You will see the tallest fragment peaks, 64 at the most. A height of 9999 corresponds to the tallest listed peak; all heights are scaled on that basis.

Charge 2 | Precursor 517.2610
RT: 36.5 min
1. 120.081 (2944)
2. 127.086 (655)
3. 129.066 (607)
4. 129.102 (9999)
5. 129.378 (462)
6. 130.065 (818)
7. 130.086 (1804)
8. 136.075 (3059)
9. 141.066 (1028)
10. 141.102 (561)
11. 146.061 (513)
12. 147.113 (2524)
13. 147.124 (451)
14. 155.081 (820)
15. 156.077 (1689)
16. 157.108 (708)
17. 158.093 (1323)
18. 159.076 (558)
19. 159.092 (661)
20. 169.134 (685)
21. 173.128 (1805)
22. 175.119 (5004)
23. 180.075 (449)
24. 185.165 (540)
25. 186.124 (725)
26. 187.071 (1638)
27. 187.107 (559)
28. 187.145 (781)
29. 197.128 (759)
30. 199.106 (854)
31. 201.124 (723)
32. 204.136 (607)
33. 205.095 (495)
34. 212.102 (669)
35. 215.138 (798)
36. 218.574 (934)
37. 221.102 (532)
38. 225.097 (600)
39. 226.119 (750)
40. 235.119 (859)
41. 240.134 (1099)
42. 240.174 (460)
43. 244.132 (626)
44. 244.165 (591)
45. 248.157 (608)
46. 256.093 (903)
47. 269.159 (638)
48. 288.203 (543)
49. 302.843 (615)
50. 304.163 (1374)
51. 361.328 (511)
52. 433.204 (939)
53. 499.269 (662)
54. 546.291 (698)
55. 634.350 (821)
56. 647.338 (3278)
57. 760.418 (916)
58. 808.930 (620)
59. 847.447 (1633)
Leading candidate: ADSLTLEER
How sure: 0.99
Formula: C42H72N12O18 | Monoisotopic mass: 1032.5088 Da | Bond coverage: 7 of 8
Explained peaks:
mz,ion
157.108,y1-H2O
158.093,y1-NH3
159.076,a2
175.119,y1
187.071,b2
256.093,b3-H2O
304.163,y2
433.204,y3
546.291,y4
647.338,y5
760.418,y6
847.447,y7

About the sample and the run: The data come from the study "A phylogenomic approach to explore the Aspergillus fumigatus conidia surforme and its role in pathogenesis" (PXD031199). Recorded for this sample: material: conidial surface peptides (trypsin shaving); medium: potato dextrose agar. Enzymatic digestion was performed using trypsin. Tandem mass spectra were obtained on Q Exactive HF.